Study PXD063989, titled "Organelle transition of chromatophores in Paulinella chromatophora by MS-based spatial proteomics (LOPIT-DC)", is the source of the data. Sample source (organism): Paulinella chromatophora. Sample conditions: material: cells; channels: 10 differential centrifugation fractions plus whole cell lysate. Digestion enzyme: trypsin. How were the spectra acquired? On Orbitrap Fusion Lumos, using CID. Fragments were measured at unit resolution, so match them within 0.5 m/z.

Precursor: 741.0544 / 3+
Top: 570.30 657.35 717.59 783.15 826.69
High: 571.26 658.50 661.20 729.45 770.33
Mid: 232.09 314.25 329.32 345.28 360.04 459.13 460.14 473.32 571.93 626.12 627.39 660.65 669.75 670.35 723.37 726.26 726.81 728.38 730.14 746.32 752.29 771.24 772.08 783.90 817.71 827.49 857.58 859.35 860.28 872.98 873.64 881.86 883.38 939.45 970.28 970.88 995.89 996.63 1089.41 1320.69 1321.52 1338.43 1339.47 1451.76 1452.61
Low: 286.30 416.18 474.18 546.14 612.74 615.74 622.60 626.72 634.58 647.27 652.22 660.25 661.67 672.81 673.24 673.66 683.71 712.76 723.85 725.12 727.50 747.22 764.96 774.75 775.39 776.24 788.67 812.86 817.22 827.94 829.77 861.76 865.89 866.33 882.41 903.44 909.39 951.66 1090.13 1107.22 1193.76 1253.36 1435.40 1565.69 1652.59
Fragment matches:
y2 +GR 232.09
y3 +I 345.28
y4 +A 416.18
y5 +G 473.32
y6 +P 570.30
y7 +S 657.35
y8 +L 770.33
y9 +L 883.38
b3 +DPF 360.04
b4 +V 459.13
b5 +S 546.14
b6 +T 647.27
b7 +V 746.32
b8 +I 859.35
b11^2+ +DNY 626.12
b13 +SL 1451.76
b13^2+ 726.81
b14^2+ +L 783.15
b15^2+ +S 826.69
y14-18^2+ 729.45
y17-18^2+ 872.98
b7-18 728.38
b12-17 1321.52
b12-18^2+ 660.65
b13-18^2+ 717.59
b4 M+1 460.14
y6 M+1 571.26
y7 M+1 658.50
b7 M+1 747.22
y8 M+1 771.24
b13 M+1 1452.61
Likeliest peptide: DPFVSTVIDNYSLLSPGAIGR
Chance of being right: 99%
PTMs: none
Monoisotopic mass: 2220.1426 Da
Matched intensity: 68%
Cleavages seen: 15 of 20
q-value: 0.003
From protein: ferredoxin--NADP(+) reductase (petH, B1X5H6)
Protein positions: 99-119
Order not fixed by the main ion series: D1-F3, D9-Y11, G20-R21